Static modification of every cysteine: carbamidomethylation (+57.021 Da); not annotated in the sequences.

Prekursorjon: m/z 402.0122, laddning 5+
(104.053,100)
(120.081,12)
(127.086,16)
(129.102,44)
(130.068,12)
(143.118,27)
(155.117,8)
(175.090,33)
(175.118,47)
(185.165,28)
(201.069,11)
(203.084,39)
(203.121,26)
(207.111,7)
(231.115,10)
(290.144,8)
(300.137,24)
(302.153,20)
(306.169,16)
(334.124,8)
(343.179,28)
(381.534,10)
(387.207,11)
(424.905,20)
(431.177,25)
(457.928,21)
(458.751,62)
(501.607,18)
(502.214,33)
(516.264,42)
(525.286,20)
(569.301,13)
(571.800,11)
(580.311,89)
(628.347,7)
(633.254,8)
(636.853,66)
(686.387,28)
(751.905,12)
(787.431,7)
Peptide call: MAVMAMVIKDDRLNKDR 0.99
Modified residues: none; Formula: C83H148N26O25S3; Precursor error: -1.2 ppm; Bond coverage: 11 of 16; Source protein: 5'-deoxynucleotidase HDDC2 (HDDC2, Q7Z4H3); Residues the ladder does not order: M1-A2, D11-K15
Explained peaks:
(104.053,100) imm M
(120.081,12) n/a
(127.086,16) n/a
(129.102,44) n/a
(130.068,12) n/a
(143.118,27) n/a
(155.117,8) n/a
(175.090,33) a2
(175.118,47) y1
(185.165,28) n/a
(201.069,11) n/a
(203.084,39) b2
(203.121,26) internal-VM-28
(207.111,7) n/a
(231.115,10) internal-VM
(290.144,8) y2
(300.137,24) n/a
(302.153,20) b3
(306.169,16) y7(3+)
(334.124,8) internal-MAM
(343.179,28) n/a
(381.534,10) n/a
(387.207,11) y9(3+)
(424.905,20) y10(3+)
(431.177,25) n/a
(457.928,21) y11(3+)
(458.751,62) y7(2+)
(501.607,18) y12(3+)
(502.214,33) n/a
(516.264,42) y8(2+)
(525.286,20) y13(3+)
(569.301,13) n/a
(571.800,11) y9-17(2+)
(580.311,89) y9(2+)
(628.347,7) n/a
(633.254,8) n/a
(636.853,66) y10(2+)
(686.387,28) y11(2+)
(751.905,12) y12(2+)
(787.431,7) y13(2+)

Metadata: This one is from Homo sapiens. Conditions of this sample: material: ejaculated spermatozoa. Protease: trypsin. Precursor fragmentation: HCD.